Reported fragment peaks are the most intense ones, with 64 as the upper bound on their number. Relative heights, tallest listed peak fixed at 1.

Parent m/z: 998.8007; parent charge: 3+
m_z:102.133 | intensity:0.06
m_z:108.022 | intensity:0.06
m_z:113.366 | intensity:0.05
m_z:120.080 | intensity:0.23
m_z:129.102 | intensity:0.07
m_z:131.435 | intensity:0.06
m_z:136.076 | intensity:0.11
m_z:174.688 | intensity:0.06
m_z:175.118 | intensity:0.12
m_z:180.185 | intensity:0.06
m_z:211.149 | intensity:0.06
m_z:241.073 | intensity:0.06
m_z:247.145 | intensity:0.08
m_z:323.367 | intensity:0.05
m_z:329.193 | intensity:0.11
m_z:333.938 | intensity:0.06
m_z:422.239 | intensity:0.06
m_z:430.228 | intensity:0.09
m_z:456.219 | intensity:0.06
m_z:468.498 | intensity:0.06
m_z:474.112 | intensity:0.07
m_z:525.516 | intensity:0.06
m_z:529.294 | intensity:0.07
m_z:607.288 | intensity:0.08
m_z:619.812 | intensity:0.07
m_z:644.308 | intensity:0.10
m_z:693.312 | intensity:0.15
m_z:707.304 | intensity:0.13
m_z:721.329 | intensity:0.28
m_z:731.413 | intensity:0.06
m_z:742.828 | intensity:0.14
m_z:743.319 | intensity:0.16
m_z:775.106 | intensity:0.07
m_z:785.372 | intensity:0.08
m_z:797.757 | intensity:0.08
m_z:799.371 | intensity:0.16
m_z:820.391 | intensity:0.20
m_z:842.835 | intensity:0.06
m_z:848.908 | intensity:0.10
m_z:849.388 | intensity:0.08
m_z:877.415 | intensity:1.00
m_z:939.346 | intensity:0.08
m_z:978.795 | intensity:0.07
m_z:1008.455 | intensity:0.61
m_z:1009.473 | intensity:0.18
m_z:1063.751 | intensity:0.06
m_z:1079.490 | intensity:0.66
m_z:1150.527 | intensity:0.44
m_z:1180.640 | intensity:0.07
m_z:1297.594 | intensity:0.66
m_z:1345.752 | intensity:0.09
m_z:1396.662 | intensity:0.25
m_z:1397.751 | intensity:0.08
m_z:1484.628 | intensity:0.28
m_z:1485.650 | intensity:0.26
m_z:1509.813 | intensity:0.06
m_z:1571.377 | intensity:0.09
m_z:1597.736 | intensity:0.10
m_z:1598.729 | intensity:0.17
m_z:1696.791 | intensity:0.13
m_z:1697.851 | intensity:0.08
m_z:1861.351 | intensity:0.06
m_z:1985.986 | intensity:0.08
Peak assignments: y1 (175.12); y5 (607.29); y6 (721.33); y7 (820.39); y8 (877.42); y9 (1008.46); y10 (1079.49); y11 (1150.53); y12 (1297.59); y13 (1396.66); b4 (430.23); b5 (529.29); b12++ (707.30); b13 (1484.63); b13++ (742.83); b14 (1597.74); b14++ (799.37); b15 (1696.79); b15++ (848.91); y3-H2O (329.19); int VF (247.15); imm(F) (120.08); imm(Y) (136.08); b14 isotope (1598.73)
Plausible peptides:
- SKDVVDYSEENFAIVFAAMGVNMETAR picked at isotope +1, probability 90%
Mods: none; Molecular formula: C130H201N33O44S2; Monoisotopic mass: 2992.3947 Da; Order taken from the database: S1-V4, D6-F12, M23-A26

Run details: The sample under study is from Homo sapiens. Digestion protease: trypsin. Fragmentation technique: HCD.